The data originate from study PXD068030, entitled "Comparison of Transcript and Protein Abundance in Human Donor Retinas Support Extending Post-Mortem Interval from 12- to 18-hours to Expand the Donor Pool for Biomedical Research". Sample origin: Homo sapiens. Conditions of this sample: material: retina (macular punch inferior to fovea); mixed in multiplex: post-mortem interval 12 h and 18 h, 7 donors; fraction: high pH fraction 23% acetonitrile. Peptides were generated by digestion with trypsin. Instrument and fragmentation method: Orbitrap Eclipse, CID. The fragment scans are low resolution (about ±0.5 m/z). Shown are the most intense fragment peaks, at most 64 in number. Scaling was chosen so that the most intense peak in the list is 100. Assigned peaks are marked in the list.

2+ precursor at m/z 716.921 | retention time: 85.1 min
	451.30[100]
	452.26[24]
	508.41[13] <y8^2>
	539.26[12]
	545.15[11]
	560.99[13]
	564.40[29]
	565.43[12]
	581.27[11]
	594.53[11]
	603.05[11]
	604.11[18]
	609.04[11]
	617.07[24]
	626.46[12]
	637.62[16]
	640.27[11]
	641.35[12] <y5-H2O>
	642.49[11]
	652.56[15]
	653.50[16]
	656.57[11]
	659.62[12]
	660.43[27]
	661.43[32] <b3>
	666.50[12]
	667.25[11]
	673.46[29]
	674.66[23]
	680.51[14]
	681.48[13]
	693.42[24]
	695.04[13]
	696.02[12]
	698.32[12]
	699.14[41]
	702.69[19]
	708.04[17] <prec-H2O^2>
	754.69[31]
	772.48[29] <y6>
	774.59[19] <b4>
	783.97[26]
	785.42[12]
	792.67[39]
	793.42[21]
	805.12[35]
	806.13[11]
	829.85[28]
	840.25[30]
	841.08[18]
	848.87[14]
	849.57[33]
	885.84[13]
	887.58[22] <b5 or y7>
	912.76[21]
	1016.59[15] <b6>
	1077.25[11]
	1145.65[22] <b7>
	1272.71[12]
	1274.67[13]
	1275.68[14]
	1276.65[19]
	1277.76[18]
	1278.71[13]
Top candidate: [TMTpro]-LQDLIEEIR (70%); alternatively [TMTpro]-QLDLLELER (20%)
More than one peptide fits the precursor and some of the fragments.
Neutral mass: 1431.827 Da